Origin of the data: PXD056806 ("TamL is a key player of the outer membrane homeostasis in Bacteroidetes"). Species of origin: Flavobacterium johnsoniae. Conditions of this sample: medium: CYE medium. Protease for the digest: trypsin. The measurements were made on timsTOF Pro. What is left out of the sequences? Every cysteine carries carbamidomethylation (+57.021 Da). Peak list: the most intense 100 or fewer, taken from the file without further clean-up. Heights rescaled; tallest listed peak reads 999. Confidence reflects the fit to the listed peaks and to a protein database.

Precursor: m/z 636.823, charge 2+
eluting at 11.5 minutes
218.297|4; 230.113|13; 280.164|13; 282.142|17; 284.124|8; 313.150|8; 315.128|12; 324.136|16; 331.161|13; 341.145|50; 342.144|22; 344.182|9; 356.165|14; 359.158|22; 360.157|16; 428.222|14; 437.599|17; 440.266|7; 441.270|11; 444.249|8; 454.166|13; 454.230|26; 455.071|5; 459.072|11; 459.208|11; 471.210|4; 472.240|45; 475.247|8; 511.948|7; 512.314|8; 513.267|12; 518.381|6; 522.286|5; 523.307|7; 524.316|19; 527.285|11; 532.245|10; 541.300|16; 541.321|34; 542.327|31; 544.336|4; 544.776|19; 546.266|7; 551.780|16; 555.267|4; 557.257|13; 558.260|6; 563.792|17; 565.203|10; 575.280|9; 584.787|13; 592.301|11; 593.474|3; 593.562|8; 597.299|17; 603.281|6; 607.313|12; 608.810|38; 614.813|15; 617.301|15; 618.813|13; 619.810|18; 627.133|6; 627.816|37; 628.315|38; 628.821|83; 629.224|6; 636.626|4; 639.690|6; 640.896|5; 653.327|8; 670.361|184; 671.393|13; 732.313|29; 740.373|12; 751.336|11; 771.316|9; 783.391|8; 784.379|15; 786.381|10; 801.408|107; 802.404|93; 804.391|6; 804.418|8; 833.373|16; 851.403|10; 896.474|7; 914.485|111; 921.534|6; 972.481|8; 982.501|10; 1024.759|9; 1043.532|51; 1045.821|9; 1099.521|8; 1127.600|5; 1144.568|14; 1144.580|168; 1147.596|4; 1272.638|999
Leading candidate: GATELMETHKR (confidence 99%)
Modifications: none; Explained intensity: 72%; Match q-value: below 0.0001; Source protein: Thiol-disulfide isomerase or thioredoxin (SAMN05444388_11195, A0A1M5TEG4); Protein positions: 154-164; Measured neutral mass: 1271.631 Da; Order not fixed by the main ion series: G1-A2, H9-R11
Matched peaks: 230.113: b3+, 331.161: a4+, 341.145: b4-H2O+, 344.182: int. TEL, 359.158: b4+, 440.266: y3+, 444.249: a5+, 454.230: b5-H2O+, 472.240: b5+, 513.267: y8-H2O++, 523.307: y4-H2O+, 541.321: y4+, 563.792: y9-H2O++, 603.281: b6+, 627.816: precursor-H2O++, 628.315: precursor-NH3++, 653.327: y5-NH3+, 670.361: y5+, 732.313: b7+, 783.391: y6-H2O+, 784.379: y6-NH3+, 801.408: y6+, 802.404: y6+ iso1, 833.373: b8+, 896.474: y7-H2O+, 914.485: y7+, 1043.532: y8+, 1144.580: y9+, 1272.638: precursor+